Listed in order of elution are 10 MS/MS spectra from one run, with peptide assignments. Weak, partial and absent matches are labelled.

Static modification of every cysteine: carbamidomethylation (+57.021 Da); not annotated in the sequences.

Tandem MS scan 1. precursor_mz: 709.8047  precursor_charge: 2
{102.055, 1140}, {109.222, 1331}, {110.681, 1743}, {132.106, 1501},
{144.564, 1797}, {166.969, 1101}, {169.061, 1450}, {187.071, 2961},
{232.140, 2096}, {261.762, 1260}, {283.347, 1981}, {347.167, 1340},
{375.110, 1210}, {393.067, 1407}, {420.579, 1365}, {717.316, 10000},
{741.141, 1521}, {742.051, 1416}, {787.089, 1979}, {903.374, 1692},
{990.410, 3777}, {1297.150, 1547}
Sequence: EGLESGEPGTDDGR (confidence 90%)
Mods: none
Calculated mass: 1417.5957 Da
Precursor mass error: -0.6 ppm
Bonds covered: 6 of 13
Explained peaks: 102.06 = a1, 169.06 = b2-18, 187.07 = b2, 232.14 = y2, 347.17 = y3, 717.32 = y7, 903.37 = y9, 990.41 = y10

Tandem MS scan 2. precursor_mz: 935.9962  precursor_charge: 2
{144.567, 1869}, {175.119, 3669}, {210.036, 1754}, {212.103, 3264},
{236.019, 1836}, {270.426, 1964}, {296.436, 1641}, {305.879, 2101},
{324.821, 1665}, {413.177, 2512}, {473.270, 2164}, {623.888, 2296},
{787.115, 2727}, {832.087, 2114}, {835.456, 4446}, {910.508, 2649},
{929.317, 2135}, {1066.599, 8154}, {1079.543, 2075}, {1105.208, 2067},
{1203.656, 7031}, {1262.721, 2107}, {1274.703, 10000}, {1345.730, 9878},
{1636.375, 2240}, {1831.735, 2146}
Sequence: SNPNIAAHGVTVLHGLDR (confidence 90%)
Mods: none
Calculated mass: 1869.9809 Da
Precursor mass error: -1.7 ppm
Bonds covered: 7 of 17
Explained peaks: 175.12 = y1, 212.10 = internal-NP, 413.18 = b4, 835.46 = y16^2, 910.51 = y8, 1066.60 = y10, 1203.66 = y11, 1345.73 = y13

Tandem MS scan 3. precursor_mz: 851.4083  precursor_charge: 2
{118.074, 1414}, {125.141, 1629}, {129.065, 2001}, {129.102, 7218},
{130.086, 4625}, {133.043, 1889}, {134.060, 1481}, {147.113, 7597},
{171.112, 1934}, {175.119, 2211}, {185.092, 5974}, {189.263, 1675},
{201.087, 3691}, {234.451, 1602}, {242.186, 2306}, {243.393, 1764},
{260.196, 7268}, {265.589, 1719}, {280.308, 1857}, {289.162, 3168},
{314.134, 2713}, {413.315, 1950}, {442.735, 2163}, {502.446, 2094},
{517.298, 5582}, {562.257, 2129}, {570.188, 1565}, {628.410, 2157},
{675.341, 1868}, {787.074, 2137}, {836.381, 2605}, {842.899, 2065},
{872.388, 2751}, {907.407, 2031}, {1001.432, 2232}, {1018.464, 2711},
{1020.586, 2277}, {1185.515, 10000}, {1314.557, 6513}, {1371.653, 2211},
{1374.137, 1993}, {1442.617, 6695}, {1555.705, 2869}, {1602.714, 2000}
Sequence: (ac)-AAEPTREWSDEQLK (confidence 90%)
Mods: acetylation on the N-terminus
Calculated mass: 1700.8006 Da
Precursor mass error: +0.9 ppm
Bonds covered: 6 of 13
Explained peaks: 129.10 = y1-18, 130.09 = y1-17, 147.11 = y1, 185.09 = b2, 201.09 = internal-AE, 242.19 = y2-18, 260.20 = y2, 314.13 = b3, 517.30 = y4, 842.90 = prec-17^2, 1185.52 = b10, 1314.56 = b11, 1371.65 = y11-17, 1442.62 = b12, 1555.71 = b13

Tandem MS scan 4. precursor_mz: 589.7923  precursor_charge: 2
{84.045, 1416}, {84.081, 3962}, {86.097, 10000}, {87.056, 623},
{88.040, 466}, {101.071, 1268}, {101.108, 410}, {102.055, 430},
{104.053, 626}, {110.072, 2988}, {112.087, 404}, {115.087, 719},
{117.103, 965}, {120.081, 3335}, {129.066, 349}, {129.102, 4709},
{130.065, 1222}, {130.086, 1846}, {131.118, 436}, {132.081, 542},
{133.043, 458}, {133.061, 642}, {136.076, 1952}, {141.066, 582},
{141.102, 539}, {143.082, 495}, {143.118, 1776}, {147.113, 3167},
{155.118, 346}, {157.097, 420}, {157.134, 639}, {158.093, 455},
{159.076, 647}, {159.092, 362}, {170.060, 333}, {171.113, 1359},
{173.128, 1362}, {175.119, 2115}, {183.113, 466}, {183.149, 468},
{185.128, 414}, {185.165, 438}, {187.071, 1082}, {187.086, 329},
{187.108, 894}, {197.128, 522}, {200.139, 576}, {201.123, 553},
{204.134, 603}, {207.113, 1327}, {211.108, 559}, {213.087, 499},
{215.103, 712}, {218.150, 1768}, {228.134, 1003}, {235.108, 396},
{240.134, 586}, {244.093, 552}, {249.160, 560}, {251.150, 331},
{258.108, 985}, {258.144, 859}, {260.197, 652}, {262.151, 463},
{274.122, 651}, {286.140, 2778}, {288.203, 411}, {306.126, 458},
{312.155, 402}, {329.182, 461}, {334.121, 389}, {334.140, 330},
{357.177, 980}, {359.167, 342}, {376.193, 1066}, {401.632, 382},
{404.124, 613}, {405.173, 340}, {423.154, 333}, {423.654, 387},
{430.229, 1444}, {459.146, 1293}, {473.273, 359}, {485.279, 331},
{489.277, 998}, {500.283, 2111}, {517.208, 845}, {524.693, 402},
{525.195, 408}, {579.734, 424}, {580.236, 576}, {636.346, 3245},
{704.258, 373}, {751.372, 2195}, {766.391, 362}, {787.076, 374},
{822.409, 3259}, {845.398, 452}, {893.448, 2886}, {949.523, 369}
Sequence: ADVAADFINSR (confidence 99%)
Mods: none
Calculated mass: 1177.5728 Da
Precursor mass error: -2.3 ppm
Bonds covered: 9 of 10
Explained peaks: 86.10 = L/I immonium, 87.06 = N immonium, 88.04 = D immonium, 112.09 = R-17 immonium, 120.08 = F immonium, 158.09 = y1-17, 159.08 = a2, 175.12 = y1, 187.07 = b2, 258.11 = internal-AAD, 258.14 = a3, 262.15 = y2, 286.14 = b3, 329.18 = a4, 334.14 = internal-ADF, 357.18 = b4, 359.17 = y3-17, 376.19 = y3, 489.28 = y4, 636.35 = y5, 751.37 = y6, 822.41 = y7, 893.45 = y8

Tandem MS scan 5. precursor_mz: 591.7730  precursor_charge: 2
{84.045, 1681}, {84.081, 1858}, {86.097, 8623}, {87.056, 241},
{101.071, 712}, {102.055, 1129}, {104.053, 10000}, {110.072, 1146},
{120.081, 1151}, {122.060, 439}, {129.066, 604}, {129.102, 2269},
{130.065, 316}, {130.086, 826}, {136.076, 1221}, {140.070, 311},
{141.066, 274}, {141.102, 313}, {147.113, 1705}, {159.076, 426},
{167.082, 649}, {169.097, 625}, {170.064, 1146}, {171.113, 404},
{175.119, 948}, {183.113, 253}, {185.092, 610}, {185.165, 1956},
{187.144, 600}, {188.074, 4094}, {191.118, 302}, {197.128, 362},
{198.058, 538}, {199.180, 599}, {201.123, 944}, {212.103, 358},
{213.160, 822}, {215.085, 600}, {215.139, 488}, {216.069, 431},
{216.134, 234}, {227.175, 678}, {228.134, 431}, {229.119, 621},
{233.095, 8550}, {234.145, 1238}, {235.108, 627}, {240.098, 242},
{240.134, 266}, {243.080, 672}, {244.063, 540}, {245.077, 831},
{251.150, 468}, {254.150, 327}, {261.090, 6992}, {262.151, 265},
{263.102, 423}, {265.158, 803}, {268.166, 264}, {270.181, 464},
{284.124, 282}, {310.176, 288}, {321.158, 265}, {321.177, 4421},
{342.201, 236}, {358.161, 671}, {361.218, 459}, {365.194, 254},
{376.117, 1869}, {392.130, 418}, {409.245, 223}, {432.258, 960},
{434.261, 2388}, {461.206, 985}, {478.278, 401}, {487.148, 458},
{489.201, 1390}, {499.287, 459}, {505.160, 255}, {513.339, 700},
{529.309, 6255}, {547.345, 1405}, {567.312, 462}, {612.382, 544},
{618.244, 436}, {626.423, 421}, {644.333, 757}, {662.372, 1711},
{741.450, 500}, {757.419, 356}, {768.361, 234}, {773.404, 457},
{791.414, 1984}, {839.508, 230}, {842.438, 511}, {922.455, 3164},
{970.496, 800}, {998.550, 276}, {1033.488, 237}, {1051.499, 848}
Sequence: MEMEDIISSK (confidence 99%)
Mods: none
Calculated mass: 1181.5308 Da
Precursor mass error: +0.5 ppm
Bonds covered: 9 of 9
Explained peaks: 84.05 = E-18 immonium, 84.08 = K-17 immonium, 86.10 = L/I immonium, 102.06 = E immonium, 104.05 = M immonium, 129.10 = y1-18, 130.09 = y1-17, 147.11 = y1, 183.11 = internal-IS-18, 199.18 = internal-II-28, 201.12 = internal-IS, 216.13 = y2-18, 227.18 = internal-II, 229.12 = internal-DI, 233.10 = a2, 234.15 = y2, 243.08 = b2-18, 245.08 = internal-ED, 261.09 = b2, 321.18 = y3, 342.20 = internal-DII, 358.16 = internal-EDI, 376.12 = internal-MED, 392.13 = b3, 434.26 = y4, 489.20 = internal-MEDI, 505.16 = internal-EMED, 547.35 = y5, 662.37 = y6, 773.40 = y7-18, 791.41 = y7, 922.46 = y8, 1033.49 = y9-18, 1051.50 = y9

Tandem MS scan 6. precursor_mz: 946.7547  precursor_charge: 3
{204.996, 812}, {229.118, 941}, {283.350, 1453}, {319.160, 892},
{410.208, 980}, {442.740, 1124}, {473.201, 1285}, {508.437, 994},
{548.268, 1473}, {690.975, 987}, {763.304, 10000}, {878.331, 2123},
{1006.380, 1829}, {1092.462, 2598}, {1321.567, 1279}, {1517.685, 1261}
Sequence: AGSVSCEASLSGQSPVTQTLDPDRCSE (confidence 60%) or something unlisted (confidence 40%)
Explained peaks: 229.12 = internal-LD, 763.30 = y6, 878.33 = y7, 1092.46 = y9, 1321.57 = b14, 1517.69 = b16

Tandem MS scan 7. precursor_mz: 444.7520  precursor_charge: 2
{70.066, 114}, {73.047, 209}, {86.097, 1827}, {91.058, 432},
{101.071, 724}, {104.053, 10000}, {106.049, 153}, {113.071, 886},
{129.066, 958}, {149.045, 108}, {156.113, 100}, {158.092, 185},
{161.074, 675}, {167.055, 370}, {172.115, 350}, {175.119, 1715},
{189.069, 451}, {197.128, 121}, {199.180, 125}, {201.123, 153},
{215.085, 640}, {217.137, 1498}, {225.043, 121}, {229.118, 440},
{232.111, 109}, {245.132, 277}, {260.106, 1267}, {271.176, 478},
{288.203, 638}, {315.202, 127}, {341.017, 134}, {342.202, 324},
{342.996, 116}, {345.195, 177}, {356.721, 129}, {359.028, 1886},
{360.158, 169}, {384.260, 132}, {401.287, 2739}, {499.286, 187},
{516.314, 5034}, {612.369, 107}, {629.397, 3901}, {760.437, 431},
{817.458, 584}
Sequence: AGMLDLLR (confidence 99%)
Mods: none
Calculated mass: 887.4899 Da
Precursor mass error: -0.5 ppm
Bonds covered: 7 of 7
Explained peaks: 86.10 = L/I immonium, 101.07 = a2, 104.05 = M immonium, 129.07 = b2, 158.09 = y1-17, 161.07 = internal-GM-28, 175.12 = y1, 189.07 = internal-GM, 201.12 = internal-LD-28, 217.14 = internal-ML-28, 229.12 = internal-LD, 232.11 = a3, 245.13 = internal-ML, 260.11 = b3, 271.18 = y2-17, 288.20 = y2, 315.20 = y5^2, 342.20 = internal-LDL, 360.16 = internal-MLD, 384.26 = y3-17, 401.29 = y3, 499.29 = y4-17, 516.31 = y4, 612.37 = y5-17, 629.40 = y5, 760.44 = y6, 817.46 = y7

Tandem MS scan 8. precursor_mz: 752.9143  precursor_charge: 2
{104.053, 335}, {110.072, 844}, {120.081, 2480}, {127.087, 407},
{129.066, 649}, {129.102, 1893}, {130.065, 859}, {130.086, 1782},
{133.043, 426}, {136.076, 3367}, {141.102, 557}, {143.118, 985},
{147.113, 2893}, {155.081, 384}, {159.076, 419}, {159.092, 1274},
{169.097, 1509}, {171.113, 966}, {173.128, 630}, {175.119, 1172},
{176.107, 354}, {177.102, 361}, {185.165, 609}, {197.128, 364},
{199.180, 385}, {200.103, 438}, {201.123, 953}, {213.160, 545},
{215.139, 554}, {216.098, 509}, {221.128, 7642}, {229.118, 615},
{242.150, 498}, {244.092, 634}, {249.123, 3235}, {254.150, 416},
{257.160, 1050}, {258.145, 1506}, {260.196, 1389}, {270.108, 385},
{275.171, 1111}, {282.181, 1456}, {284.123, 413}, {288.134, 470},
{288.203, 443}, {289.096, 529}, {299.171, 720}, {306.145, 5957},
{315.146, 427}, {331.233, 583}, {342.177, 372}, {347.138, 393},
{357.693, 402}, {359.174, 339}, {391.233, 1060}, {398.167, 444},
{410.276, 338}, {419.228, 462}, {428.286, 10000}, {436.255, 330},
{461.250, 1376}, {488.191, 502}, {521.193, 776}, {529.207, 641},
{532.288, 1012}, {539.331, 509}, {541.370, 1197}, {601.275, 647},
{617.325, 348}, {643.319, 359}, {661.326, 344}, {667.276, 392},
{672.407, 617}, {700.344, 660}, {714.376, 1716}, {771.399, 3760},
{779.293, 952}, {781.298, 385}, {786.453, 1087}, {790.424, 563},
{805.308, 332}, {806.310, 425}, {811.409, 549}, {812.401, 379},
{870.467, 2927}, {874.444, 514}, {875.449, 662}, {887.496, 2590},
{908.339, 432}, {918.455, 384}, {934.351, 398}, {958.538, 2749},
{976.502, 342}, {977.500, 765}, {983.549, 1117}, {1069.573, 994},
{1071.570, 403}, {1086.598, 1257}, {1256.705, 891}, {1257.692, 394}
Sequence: TFGLQATNMLPALK (confidence 99%)
Mods: none
Calculated mass: 1503.8119 Da
Precursor mass error: +1.4 ppm
Bonds covered: 12 of 13
Explained peaks: 104.05 = M immonium, 120.08 = F immonium, 129.10 = y1-18, 130.09 = y1-17, 141.10 = internal-PA-28, 143.12 = internal-GL-28, 147.11 = y1, 169.10 = internal-PA, 171.11 = internal-GL, 200.10 = internal-QA, 216.10 = internal-TN, 221.13 = a2, 242.15 = internal-LQ, 249.12 = b2, 260.20 = y2, 282.18 = internal-LPA, 288.13 = b3-18, 299.17 = internal-GLQ, 306.15 = b3, 331.23 = y3, 347.14 = internal-TNM, 359.17 = internal-NML, 391.23 = a4, 410.28 = y4-18, 419.23 = b4, 428.29 = y4, 541.37 = y5, 672.41 = y6, 786.45 = y7, 870.47 = y8-17, 887.50 = y8, 958.54 = y9, 1069.57 = y10-17, 1086.60 = y10, 1256.71 = y12

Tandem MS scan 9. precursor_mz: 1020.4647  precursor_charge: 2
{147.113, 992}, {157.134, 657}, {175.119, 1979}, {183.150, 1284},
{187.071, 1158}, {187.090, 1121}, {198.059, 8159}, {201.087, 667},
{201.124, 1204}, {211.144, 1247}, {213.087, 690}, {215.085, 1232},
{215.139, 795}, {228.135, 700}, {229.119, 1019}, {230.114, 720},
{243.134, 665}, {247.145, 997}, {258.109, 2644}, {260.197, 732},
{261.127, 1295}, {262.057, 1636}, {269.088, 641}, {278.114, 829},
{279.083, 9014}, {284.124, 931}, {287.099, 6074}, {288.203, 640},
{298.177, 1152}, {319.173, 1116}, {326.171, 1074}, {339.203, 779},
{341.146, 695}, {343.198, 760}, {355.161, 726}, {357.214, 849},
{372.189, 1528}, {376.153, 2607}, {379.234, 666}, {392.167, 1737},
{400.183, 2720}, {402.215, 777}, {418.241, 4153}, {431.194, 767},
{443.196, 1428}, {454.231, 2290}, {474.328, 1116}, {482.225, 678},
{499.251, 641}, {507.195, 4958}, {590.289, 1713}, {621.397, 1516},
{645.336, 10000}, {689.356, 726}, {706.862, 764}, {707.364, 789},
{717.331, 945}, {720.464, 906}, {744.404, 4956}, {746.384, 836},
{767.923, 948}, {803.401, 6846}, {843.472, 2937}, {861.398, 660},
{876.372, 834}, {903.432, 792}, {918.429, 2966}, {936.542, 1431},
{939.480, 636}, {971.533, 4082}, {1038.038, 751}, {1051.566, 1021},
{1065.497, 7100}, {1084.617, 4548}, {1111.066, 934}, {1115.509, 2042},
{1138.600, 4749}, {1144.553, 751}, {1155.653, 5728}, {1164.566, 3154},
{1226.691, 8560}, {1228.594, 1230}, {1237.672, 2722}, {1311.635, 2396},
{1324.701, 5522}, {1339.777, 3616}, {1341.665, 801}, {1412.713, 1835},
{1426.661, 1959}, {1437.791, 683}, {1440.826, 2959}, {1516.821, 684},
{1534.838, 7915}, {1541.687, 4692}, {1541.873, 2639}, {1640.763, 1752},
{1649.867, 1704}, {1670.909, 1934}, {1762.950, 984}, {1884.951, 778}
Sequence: DGNLVDDFVFDGGVGDVGSR (confidence 99%)
Mods: none
Calculated mass: 2038.9232 Da
Precursor mass error: -4.1 ppm
Bonds covered: 15 of 19
Explained peaks: 175.12 = y1, 269.09 = b3-18, 287.10 = b3, 319.17 = y3, 372.19 = a4, 400.18 = b4, 418.24 = y4, 482.23 = b5-17, 499.25 = b5, 590.29 = y6, 689.36 = y7, 746.38 = y8, 803.40 = y9, 876.37 = b8, 918.43 = y10, 1065.50 = y11, 1164.57 = y12, 1311.64 = y13, 1426.66 = y14, 1541.69 = y15, 1640.76 = y16
Looks chimeric with: M(ox)MLDPLSVSDSEVFTIIK (2+, m/z 1021.02): 147.11 = y1, 260.20 = y2, 279.08 = b2, 392.17 = b3, 474.33 = y4, 507.20 = b4, 621.40 = y5, 717.33 = b6, 720.46 = y6, 903.43 = b8, 936.54 = y8, 1051.57 = y9, 1138.60 = y10, 1237.67 = y11, 1324.70 = y12, 1437.79 = y13, 1534.84 = y14, 1649.87 = y15, 1762.95 = y16

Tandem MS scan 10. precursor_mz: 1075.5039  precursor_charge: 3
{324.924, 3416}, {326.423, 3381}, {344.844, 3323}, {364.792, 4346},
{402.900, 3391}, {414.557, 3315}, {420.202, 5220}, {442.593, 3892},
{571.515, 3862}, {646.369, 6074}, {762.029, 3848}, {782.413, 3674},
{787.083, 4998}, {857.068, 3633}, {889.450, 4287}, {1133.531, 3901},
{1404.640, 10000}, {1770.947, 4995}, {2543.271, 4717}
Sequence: NTESLFEELSSAGNDLIGDVDEGADLLGMGR (confidence 60%) or something unlisted (confidence 40%)
Explained peaks: 420.20 = y4, 646.37 = y6, 889.45 = y9, 1133.53 = y11, 1404.64 = y14

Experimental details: The sample comes from Dicentrarchus labrax. Experimental condition: material: liver; time: 85 days of feeding. Proteins were proteolysed with trypsin. Data were collected on Q Exactive.